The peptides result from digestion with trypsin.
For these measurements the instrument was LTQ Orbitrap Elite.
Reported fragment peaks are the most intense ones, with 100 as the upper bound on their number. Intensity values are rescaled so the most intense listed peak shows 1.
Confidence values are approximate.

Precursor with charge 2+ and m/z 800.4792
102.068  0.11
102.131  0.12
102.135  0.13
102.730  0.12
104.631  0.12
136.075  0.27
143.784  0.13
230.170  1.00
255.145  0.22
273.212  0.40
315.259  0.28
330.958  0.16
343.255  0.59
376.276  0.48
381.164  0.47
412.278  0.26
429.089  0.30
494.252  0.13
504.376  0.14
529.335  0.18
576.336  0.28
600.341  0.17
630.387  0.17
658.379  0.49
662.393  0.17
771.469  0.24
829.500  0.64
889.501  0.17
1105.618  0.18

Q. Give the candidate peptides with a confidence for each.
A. [+229.1629]-IWEIPEGGLK[+229.1629] (confidence 0.99)

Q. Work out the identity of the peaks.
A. tag ion = 230.170 | a1 = 315.259 | b1 = 343.255 | y1 = 376.276 | b2 = 529.335 | a3 = 630.387 | b3 = 658.379 | b4 = 771.469 | y6 = 829.500

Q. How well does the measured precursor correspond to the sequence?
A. The theoretical m/z is 800.4792, which gives an error of 0.0 ppm.

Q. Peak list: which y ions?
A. y1 and y6.

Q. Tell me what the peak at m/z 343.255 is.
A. The peak at m/z 343.255 belongs to b1, i.e. the first residue (I), charge 1+.

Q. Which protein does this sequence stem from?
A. Coronin (Coro2b, F1LMV9), residues 114 to 123.